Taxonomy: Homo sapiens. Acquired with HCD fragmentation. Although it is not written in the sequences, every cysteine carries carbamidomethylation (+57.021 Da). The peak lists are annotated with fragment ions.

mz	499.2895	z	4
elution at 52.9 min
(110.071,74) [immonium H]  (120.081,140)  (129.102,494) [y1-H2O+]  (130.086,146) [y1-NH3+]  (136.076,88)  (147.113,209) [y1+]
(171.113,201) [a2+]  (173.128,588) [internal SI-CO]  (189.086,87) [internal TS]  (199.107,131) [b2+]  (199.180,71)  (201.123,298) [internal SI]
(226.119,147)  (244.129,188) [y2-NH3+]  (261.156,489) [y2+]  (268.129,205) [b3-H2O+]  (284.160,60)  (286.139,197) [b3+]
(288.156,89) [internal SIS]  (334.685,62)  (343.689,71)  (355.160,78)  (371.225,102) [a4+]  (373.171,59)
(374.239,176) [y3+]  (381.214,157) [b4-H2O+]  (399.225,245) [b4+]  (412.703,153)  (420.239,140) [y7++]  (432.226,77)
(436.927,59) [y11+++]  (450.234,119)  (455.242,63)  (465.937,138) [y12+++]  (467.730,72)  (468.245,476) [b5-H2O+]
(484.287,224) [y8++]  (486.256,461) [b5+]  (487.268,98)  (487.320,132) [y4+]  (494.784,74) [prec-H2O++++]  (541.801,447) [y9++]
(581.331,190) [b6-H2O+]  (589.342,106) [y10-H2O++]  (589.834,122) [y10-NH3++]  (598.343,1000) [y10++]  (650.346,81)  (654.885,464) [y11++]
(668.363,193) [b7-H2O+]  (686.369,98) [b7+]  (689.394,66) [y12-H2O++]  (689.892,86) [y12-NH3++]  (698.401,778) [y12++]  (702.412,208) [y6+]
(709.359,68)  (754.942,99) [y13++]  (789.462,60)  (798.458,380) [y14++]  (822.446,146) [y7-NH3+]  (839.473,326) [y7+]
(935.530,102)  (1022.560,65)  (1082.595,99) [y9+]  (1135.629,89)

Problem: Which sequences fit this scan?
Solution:
- PTSISLSLLDKHSQIINK (0.99)

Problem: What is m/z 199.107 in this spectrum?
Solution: For m/z 199.107, the assignment is b2+: the first 2 residues (PT), charge 1+.

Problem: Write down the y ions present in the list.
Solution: y1, y2, y3, y4, y6, y7, y8, y9, y10, y11, y12, y13 and y14.

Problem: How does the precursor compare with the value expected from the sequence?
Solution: Taking 499.2875 as the calculated m/z, the error equals +4.1 ppm.

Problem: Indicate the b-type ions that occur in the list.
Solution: b2, b3, b4, b5 and b7.